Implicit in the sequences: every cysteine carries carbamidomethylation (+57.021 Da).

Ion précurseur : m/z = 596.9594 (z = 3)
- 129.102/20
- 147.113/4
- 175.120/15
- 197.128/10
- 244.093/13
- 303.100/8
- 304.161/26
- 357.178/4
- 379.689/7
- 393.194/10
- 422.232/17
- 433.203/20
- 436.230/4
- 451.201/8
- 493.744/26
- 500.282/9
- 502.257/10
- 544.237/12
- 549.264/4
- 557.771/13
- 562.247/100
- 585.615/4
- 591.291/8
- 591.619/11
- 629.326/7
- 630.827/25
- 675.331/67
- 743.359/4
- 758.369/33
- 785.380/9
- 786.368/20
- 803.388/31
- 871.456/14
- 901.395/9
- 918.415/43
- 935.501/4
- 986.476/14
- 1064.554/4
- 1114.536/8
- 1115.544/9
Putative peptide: KKQDEEIN(+0.98)QIEEER
Assignment confidence: very high
Error: +1.5 ppm
Share of listed intensity explained: 84%
Protein: SH2 domain-containing protein 4A (SH2D4A, Q9H788)
Species: Homo sapiens
Interpreted peaks: b2++ = 129.10, y1 = 175.12, QD internal = 244.09, y2 = 304.16, IN(+0.98)Q internal = 357.18, b6++ = 379.69, y6-H2O++ = 393.19, y3 = 433.20, b7++ = 436.23, y7-NH3++ = 451.20, b8++ = 493.74, b4 = 500.28, y4-H2O = 544.24, b9-NH3++ = 549.26, b9++ = 557.77, y4 = 562.25, b5 = 629.33, y5 = 675.33, b12++ = 743.36, b6 = 758.37, y6-H2O = 785.38, y6-NH3 = 786.37, y6 = 803.39, b7 = 871.46, y7-NH3 = 901.40, y7 = 918.42, b8 = 986.48, b9 = 1114.54, b9 isotope = 1115.54

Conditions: organism=Homo sapiens. Proteolysis: trypsin. Fragmentation = HCD.